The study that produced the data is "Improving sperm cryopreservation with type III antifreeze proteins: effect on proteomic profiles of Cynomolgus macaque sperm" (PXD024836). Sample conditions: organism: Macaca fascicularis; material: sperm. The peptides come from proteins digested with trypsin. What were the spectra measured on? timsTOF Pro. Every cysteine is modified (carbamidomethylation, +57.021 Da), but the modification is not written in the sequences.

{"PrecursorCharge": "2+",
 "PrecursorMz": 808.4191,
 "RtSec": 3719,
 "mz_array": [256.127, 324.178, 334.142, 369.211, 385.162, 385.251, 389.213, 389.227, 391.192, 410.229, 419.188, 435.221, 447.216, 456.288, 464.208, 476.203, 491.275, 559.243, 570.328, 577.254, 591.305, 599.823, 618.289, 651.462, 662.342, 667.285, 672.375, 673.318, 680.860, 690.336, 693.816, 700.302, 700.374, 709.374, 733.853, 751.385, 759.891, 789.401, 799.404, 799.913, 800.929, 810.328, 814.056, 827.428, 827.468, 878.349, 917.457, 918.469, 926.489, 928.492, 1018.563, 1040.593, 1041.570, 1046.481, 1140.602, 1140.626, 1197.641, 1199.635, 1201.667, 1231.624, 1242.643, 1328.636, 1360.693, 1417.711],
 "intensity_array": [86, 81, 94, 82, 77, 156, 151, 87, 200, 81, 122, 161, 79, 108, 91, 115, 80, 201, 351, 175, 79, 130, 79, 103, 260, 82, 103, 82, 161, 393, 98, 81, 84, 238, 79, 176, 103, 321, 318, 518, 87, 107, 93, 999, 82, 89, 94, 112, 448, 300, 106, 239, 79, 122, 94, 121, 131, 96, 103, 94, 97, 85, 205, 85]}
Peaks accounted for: 385.251 (y3 +PIR) | 456.288 (y4 +A) | 570.328 (y6 +GG) | 827.428 (y8 +QE) | 926.489 (y9 +V) | 1140.626 (y11 +TL) | 1197.641 (y12 +G) | 1360.693 (y13 +Y) | 680.860 (y13++) | 1417.711 (y14 +G) | 709.374 (y14++) | 759.891 (y15++ +T) | 256.127 (b3 +PTG) | 419.188 (b4 +Y) | 476.203 (b5 +G) | 577.254 (b6 +T) | 690.336 (b7 +L) | 789.401 (b8 +V) | 917.457 (b9 +Q) | 1328.636 (b14) | 700.374 (y14-H2O++) | 751.385 (y15-NH3++) | 559.243 (b6-H2O) | 391.192 (a4) | 662.342 (a7) | 799.404 (prec-H2O++) | 799.913 (prec-NH3++) | 435.221 (YGTL internal)
Top hit: PTGYGTLVQEGGAPIR - 99%
Mods: none
Formula: C71H114N20O23
Precursor error: -8.0 ppm
Share of listed intensity explained: 63%
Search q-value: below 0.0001
Peptide ends: one end was not made by the enzyme